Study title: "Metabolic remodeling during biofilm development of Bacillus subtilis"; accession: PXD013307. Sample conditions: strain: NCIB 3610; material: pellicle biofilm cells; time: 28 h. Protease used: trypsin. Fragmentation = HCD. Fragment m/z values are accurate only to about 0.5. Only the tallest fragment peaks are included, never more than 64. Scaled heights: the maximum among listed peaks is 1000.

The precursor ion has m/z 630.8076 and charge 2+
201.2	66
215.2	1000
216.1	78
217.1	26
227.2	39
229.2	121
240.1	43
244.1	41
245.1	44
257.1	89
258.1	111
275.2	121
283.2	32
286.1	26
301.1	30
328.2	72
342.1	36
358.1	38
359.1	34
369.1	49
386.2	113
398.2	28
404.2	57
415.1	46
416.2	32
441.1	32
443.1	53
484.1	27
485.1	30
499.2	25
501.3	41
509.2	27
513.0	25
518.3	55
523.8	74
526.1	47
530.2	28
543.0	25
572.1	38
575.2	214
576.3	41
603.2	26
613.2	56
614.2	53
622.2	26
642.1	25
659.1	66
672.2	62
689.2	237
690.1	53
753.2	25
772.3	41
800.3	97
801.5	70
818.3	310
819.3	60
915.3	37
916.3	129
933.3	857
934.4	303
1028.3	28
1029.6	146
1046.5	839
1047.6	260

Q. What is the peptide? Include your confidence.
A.
* TLIDENGNEQK - 99%

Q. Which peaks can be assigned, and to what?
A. [(275.2, "y2"), (404.2, "y3"), (518.3, "y4"), (575.2, "y5"), (689.2, "y6"), (818.3, "y7"), (933.3, "y8"), (1046.5, "y9"), (215.2, "b2"), (328.2, "b3"), (443.1, "b4"), (257.1, "y2-H2O"), (258.1, "y2-NH3"), (386.2, "y3-H2O"), (501.3, "y4-NH3"), (672.2, "y6-NH3"), (800.3, "y7-H2O"), (915.3, "y8-H2O"), (916.3, "y8-NH3"), (1028.3, "y9-H2O"), (576.3, "y5 iso1"), (690.1, "y6 iso1"), (819.3, "y7 iso1"), (934.4, "y8 iso1"), (1047.6, "y9 iso1")]

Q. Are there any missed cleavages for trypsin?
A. There are none.